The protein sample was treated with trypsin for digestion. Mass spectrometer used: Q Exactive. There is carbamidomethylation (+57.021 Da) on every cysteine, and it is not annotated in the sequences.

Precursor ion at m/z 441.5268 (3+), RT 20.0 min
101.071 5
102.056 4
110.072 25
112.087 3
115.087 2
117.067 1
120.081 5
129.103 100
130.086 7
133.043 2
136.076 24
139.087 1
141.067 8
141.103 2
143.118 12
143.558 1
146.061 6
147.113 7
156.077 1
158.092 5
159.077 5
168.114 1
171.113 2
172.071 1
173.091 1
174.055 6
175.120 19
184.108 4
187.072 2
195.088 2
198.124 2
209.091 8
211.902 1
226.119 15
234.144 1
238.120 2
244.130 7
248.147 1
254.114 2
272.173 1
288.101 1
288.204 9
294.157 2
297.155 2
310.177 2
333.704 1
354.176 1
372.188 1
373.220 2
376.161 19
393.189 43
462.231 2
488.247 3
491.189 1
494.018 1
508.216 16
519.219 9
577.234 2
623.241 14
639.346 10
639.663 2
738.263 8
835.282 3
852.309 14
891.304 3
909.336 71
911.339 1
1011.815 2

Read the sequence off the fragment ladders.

The precursor is at m/z 441.5268, its charge is 3+, and its neutral mass is 1321.559 Da.

y-ion ladder, read starting at the C-terminus, from H2O plus a proton (19.018):
y1 175.120: +156.102 = R
y? 393.189: +218.069 = a gap (could be A + M(+15.99), or M + S, in either order)
y? 508.216: +115.027 = D
y? 623.241: +115.025 = D
y? 738.263: +115.022 = D
y? 852.309: +114.046 = N
y? 909.336: +57.027 = G
Between the last y ion and the whole peptide (MH+): 413.23 = unidentified residues

The steps fix [gap 413.23]GNDDD[gap 218.069]R, where a mass stands for residues that they leave open.

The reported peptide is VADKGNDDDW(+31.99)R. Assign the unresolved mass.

413.23: VADK, 413.227 by calculation
218.069: W(+31.99), 218.069 by calculation
The whole peptide comes to 1321.553 Da, against 1321.559 measured.

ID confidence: highly likely, 90%
Fragment matches: R-17 immonium at 112.087, a2 at 143.118, y1-17 at 158.092, internal AD-28 at 159.077, b2 at 171.113, internal GN at 172.071, y1 at 175.120, internal AD at 187.072, internal DK at 244.130, internal ADKG at 372.188, y2-17 at 376.161, y2 at 393.189, y3-17 at 491.189, y3 at 508.216, y8(2+) at 519.219, y4 at 623.241, y5 at 738.263, y6-17 at 835.282, y6 at 852.309, y7 at 909.336